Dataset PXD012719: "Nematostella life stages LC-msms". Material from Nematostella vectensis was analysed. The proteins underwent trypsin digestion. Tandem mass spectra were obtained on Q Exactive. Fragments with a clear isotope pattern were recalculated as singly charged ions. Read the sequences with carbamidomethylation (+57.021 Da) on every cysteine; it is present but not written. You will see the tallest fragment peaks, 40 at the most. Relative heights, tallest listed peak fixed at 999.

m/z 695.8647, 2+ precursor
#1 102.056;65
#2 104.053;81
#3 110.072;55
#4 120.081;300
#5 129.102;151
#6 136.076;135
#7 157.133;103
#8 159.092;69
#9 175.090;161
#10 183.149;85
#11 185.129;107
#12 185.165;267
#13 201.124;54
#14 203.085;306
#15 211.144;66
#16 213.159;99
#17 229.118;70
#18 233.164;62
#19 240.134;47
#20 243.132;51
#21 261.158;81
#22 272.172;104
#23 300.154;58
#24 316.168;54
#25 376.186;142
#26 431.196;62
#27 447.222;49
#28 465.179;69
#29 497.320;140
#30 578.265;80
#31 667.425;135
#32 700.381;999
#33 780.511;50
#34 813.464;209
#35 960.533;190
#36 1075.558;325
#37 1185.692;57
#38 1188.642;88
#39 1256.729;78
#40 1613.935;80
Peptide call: MAIDFLPSMLPR
Est. probability: 0.99
Elemental formula: C63H103N15O16S2
Calculated mass: 1389.7149 Da
Share of listed intensity explained: 71%
Cleavages seen: 6 of 11
Precursor neutral mass: 1389.715 Da
Peptide ends: one end was not made by the enzyme
Order taken from the database: M1-A2, P7-L10, P11-R12
What each peak is:
700.381 y6
1075.558 y9
203.085 b2
120.081 imm. F
813.464 y7
960.533 y8
175.090 a2
376.186 internal-IDF
185.129 internal-AI
272.172 y2
157.133 internal-AI-CO
1188.642 y10
183.149 internal-LP-CO
104.053 imm. M
261.158 internal-FL
578.265 b5
229.118 internal-ID
211.144 internal-LP
233.164 internal-FL-CO
431.196 b4
300.154 internal-AID
316.168 b3
201.124 internal-ID-CO
447.222 internal-AIDF